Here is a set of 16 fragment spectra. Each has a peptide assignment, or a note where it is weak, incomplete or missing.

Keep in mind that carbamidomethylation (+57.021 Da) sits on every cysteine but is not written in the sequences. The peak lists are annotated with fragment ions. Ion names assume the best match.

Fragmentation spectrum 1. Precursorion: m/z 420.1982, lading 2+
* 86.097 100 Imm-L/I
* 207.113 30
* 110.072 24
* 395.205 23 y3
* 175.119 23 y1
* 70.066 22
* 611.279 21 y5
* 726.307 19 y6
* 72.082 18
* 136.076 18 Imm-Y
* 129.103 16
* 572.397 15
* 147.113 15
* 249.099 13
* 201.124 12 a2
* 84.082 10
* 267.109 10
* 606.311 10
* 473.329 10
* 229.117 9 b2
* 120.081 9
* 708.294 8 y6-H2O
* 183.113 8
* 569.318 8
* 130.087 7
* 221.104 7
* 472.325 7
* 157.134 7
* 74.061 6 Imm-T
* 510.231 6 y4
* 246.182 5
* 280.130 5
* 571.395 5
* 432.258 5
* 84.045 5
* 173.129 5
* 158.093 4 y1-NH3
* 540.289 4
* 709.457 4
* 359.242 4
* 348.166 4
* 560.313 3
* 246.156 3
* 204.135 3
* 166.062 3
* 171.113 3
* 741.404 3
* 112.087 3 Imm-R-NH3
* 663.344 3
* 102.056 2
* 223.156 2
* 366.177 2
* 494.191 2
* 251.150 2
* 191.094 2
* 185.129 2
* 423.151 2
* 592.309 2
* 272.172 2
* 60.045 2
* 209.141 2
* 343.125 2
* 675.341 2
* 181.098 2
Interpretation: LDTDGYR, probability 85%
Modifications: none
Precursor mass error: -0.3 ppm
Matched intensity: 42%
Bonds covered: 5 of 6
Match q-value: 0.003
Protein match: S-adenosylmethionine synthase (metK, A0ABY3ZBU8)
Residues: 233-239
Residues whose order the peaks leave open: G5-Y6

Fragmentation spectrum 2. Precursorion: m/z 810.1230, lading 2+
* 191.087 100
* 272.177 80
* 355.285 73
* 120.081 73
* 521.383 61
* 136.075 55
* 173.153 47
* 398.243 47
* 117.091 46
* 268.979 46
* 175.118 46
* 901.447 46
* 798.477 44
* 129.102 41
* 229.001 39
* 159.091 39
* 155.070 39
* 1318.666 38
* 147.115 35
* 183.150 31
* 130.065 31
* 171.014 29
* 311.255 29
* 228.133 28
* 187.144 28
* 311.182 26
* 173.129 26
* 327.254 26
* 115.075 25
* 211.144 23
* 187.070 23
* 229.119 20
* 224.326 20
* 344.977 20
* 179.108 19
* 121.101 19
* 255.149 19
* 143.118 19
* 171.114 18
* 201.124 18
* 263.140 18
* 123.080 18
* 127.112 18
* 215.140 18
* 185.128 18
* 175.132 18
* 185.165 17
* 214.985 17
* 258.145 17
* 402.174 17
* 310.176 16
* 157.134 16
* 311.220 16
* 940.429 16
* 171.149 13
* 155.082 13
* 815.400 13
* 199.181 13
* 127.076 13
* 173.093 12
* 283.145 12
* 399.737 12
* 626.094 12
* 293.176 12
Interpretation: unidentified

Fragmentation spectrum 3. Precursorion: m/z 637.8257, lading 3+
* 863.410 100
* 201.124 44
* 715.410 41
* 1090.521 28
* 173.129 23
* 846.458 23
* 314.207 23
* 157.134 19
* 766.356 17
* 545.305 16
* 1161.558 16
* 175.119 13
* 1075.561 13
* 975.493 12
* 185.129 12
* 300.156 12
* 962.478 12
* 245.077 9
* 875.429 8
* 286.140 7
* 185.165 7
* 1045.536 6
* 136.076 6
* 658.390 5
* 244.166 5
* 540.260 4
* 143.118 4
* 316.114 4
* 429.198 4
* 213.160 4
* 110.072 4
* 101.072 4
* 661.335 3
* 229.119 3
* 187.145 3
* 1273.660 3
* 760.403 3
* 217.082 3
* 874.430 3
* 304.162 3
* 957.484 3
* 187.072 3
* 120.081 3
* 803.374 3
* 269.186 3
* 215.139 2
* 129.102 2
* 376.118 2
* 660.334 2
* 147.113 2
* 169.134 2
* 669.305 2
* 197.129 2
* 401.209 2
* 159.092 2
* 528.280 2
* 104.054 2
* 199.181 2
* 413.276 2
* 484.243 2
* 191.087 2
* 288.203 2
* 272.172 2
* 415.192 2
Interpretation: not identified

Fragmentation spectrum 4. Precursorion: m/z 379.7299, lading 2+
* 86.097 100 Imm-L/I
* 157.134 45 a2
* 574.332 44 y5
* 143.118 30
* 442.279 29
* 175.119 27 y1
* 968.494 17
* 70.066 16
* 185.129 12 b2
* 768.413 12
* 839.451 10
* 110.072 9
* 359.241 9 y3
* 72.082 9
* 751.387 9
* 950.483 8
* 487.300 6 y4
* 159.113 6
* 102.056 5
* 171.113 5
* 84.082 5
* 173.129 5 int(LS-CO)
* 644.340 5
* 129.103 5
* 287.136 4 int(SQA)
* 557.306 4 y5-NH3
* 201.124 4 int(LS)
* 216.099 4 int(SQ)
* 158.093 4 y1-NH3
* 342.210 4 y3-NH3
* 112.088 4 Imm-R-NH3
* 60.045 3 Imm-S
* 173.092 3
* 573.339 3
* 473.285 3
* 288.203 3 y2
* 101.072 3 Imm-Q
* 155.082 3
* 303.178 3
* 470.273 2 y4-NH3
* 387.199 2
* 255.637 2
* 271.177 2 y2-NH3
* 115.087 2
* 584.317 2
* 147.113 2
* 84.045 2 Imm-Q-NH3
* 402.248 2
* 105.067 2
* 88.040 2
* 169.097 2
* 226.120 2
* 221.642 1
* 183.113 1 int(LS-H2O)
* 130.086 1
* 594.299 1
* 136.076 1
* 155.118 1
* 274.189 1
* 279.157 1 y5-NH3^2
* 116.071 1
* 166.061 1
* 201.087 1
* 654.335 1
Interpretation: ALSQAIR, probability 90%
Modifications: none
Precursor mass error: +0.8 ppm
Matched intensity: 56%
Bonds covered: 5 of 6
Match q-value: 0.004
Protein match: ATP-dependent Clp protease ATP-binding subunit ClpC1 (clpC4, A0ABY3Z1N9)
Residues: 523-529
Residues whose order the peaks leave open: A1-L2

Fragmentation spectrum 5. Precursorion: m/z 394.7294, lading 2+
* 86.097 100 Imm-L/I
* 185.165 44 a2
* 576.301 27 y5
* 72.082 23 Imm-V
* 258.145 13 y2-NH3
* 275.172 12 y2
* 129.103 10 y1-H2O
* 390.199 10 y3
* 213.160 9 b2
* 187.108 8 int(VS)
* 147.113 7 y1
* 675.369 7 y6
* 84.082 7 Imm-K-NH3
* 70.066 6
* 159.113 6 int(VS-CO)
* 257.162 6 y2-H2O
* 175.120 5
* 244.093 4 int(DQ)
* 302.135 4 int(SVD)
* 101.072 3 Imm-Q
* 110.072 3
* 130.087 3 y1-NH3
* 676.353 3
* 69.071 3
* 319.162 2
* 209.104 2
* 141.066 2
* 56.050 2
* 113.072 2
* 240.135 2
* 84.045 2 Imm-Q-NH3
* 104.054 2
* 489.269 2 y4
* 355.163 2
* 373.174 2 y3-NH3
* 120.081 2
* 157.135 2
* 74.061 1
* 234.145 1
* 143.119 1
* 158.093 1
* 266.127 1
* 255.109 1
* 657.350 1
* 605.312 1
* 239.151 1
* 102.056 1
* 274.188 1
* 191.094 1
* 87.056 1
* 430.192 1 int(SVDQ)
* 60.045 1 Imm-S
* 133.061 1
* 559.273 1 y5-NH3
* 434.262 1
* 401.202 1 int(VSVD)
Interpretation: IVSVDQK, probability 95%
Modifications: none
Precursor mass error: +0.4 ppm
Matched intensity: 84%
Bonds covered: 6 of 6
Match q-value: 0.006
Protein match: Glycerol kinase (glpK1, A0ABY3ZC29)
Residues: 37-43
Residues whose order the peaks leave open: none

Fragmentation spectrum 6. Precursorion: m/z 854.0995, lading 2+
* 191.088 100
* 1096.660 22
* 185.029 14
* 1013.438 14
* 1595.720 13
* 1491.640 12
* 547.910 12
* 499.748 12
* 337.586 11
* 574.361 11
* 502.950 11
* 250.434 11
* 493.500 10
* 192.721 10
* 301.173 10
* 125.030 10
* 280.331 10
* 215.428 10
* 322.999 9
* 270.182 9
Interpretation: unknown

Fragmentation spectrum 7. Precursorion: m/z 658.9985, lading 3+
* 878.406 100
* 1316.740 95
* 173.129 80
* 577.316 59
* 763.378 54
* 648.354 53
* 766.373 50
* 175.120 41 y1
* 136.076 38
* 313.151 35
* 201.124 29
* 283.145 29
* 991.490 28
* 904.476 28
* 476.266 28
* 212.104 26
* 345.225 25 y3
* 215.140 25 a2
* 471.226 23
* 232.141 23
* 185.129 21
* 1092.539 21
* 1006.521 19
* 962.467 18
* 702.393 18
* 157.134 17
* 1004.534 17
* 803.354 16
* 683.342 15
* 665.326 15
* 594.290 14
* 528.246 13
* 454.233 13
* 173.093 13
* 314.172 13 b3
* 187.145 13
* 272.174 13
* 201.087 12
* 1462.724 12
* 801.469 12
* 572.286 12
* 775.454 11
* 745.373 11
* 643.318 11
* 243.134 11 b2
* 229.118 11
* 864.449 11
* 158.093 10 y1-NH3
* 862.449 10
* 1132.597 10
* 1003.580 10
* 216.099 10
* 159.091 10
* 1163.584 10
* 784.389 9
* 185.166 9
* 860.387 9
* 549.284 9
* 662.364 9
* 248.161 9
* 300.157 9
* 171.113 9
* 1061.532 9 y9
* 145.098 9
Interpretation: LEAAGFVPEEPETLM[Oxidation]VAR, probability 25%

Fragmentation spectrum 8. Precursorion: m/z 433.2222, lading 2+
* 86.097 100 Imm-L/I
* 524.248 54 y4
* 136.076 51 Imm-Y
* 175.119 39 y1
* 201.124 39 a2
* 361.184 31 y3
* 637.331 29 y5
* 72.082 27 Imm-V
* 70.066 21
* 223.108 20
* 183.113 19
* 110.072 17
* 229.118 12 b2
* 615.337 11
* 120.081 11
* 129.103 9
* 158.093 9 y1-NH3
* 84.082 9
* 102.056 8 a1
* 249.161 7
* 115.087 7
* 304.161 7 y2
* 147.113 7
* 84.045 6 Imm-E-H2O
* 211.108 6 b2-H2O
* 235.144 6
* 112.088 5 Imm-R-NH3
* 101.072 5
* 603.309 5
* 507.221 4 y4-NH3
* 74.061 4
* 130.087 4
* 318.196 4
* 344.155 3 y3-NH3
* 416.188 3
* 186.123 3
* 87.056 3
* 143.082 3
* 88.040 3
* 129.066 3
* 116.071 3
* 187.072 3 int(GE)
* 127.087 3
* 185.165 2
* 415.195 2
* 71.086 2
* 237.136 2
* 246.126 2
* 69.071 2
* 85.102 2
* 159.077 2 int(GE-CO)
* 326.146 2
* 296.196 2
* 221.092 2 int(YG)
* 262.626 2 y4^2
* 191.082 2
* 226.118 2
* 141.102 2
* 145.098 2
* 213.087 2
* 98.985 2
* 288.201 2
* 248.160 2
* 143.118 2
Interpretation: EVIYGER, probability 70%

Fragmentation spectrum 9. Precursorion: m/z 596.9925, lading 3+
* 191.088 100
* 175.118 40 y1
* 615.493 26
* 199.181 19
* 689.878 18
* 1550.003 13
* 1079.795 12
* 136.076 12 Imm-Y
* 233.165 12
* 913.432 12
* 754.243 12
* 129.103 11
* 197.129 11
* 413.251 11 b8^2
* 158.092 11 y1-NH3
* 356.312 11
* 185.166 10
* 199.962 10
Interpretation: DLIGARKAVYSVPDER, probability 40%

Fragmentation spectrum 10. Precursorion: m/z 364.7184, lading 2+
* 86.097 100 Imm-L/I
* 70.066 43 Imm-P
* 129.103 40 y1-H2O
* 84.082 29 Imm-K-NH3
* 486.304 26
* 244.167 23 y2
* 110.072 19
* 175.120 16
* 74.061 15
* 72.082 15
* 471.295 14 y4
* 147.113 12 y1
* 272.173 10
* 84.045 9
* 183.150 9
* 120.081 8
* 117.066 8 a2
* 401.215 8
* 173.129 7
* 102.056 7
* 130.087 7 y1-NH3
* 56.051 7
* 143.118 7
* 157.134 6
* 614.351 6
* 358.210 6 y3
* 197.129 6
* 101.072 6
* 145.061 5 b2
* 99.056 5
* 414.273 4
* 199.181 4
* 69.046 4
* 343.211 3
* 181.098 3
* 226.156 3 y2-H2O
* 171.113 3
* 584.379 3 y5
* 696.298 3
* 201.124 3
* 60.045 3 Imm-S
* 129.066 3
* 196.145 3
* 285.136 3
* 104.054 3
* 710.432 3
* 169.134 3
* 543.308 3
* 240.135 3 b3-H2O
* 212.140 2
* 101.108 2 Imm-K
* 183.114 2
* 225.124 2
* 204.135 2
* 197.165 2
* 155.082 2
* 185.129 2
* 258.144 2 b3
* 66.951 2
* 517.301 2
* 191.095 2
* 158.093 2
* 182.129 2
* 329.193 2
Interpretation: GSILNPK, probability 80%

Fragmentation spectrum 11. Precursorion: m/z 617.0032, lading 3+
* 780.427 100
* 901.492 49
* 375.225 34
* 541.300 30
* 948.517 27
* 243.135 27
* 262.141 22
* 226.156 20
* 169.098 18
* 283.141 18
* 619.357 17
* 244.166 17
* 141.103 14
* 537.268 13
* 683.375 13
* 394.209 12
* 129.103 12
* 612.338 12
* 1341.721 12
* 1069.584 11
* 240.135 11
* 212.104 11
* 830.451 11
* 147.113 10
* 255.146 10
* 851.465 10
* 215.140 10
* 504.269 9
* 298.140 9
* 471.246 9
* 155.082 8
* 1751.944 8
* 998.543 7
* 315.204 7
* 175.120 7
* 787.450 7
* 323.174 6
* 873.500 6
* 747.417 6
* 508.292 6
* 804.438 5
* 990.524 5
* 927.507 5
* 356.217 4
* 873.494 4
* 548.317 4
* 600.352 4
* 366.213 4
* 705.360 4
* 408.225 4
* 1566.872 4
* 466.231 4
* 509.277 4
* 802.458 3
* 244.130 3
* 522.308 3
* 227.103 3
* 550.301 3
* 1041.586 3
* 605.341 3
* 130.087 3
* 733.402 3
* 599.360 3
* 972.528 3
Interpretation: no reliable match

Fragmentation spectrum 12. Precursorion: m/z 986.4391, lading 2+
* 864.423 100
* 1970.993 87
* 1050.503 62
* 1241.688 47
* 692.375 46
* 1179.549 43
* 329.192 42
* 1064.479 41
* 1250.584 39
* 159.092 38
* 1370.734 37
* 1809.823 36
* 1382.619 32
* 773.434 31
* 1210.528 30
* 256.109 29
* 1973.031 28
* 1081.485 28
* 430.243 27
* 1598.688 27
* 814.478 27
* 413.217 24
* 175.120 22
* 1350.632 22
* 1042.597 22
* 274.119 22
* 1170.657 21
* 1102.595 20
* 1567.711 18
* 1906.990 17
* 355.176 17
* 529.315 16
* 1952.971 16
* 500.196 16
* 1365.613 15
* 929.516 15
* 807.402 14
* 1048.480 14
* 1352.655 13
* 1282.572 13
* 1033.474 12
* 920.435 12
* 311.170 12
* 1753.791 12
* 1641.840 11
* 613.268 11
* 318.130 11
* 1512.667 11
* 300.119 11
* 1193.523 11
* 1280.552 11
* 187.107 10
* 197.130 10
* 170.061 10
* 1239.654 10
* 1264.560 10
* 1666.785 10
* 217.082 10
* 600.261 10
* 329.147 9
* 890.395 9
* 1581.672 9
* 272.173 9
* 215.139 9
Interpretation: none found

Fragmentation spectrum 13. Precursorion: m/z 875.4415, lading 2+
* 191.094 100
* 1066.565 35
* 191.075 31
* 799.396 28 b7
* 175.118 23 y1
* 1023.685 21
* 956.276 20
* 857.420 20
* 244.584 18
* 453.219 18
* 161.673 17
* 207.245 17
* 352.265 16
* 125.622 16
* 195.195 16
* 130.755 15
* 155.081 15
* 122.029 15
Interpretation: HFTAADRTEFTARAR, probability 60%

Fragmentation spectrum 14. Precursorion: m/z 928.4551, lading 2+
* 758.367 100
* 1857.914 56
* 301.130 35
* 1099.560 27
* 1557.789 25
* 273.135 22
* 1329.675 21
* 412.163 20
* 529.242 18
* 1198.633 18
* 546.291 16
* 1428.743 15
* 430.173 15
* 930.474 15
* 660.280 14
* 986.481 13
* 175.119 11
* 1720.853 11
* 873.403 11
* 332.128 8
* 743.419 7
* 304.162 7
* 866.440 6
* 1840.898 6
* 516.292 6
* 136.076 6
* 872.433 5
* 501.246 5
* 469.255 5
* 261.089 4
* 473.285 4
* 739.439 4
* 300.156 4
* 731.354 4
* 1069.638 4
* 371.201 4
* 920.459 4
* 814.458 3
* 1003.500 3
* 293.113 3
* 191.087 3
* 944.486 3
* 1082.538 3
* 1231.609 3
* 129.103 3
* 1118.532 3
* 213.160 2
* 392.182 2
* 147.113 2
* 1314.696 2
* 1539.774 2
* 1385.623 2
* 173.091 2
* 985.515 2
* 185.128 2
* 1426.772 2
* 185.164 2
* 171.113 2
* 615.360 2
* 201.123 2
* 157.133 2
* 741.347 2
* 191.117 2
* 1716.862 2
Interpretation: no reliable match

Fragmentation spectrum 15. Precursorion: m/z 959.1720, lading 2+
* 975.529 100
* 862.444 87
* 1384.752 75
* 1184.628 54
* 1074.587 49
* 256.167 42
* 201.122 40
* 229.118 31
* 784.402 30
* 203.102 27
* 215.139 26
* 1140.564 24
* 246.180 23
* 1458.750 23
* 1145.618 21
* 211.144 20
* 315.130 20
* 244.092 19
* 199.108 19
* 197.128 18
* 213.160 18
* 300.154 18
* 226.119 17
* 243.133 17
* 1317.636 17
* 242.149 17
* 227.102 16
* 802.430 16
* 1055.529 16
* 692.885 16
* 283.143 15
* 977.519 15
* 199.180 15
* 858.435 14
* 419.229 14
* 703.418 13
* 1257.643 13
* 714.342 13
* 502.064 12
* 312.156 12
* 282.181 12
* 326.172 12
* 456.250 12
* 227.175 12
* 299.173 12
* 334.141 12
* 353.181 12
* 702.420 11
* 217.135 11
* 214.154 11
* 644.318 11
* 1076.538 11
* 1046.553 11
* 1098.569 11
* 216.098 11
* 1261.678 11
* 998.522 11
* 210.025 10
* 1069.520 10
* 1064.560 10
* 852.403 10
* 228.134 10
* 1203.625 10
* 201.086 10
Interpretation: unknown

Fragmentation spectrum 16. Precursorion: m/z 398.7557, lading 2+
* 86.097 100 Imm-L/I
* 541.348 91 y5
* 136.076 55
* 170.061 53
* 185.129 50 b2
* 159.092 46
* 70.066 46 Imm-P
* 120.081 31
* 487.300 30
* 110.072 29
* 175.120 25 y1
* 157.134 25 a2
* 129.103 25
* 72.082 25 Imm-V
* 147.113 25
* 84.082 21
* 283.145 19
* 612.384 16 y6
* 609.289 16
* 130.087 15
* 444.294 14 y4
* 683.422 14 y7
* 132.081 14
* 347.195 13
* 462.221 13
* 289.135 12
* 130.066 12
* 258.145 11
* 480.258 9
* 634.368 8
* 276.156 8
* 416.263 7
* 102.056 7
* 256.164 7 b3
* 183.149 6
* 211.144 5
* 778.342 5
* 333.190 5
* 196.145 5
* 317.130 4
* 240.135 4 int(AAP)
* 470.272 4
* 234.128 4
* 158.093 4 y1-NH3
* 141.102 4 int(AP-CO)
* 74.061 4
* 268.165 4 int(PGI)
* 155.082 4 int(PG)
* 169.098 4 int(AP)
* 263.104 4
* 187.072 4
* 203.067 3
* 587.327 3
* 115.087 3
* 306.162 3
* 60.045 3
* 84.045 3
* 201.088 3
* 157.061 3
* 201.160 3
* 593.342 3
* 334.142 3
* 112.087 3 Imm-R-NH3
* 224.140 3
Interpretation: LAAPGIVR, probability 75%

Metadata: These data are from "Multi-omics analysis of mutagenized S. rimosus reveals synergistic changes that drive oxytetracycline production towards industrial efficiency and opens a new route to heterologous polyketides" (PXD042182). Sample from Streptomyces rimosus subsp. rimosus. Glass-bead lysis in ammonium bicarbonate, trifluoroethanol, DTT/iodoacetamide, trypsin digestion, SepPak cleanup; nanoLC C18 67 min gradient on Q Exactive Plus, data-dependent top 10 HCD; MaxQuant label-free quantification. The digesting enzyme was trypsin. Peaks come from MaxQuant's processed lists, in which most multiply charged fragments are given as 1+.